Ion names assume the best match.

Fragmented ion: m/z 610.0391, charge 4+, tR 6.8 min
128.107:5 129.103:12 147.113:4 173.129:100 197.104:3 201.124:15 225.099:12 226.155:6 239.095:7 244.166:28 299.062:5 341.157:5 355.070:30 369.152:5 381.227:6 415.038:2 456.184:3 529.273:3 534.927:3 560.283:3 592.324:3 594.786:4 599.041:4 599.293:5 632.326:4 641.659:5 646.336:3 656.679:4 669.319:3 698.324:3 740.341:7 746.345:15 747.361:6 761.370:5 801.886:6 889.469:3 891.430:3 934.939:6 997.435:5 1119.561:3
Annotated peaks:
ion	m/z
y(1)	147.113
y(2)	244.166
y(3)	381.227
y(5)	646.336
y(6)	761.370
y(7)	889.469
y(9)	1119.561
y(9)++	560.283
y(13)++	747.361
y(16)++	891.430
y(17)++	934.939
y(18)+++	669.319
y(19)+++	698.324
y(21)+++	746.345
b(2)	201.124
y(1)-H2O	129.103
y(2)-H2O	226.155
a(2)	173.129
int(SH-CO)	197.104
int(SH)	225.099
int(GSSH)	369.152
Possible sequences:
1. SLGSSHSNSSSSSLTEKDQHHPK, confident
Formula: C98H157N33O40; Theoretical neutral mass: 2436.1266 Da; Bonds covered: 13 of 22; Protein: Protein FAM76B (FAM76B, Q5HYJ3); Location: 148-170; Species: Homo sapiens; Neutral mass: 2436.127 Da

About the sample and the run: The sample material stems from Homo sapiens. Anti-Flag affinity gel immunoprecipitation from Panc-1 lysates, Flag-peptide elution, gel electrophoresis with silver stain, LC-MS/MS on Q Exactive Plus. Sample details: strain: Panc-1; material: pancreatic ductal adenocarcinoma cells; treatment: pull-down with bait Flag-PAI-1; extract: anti-Flag immunoprecipitate. Protease used: trypsin. Spectra were acquired by HCD fragmentation; the instrument was Q Exactive Plus.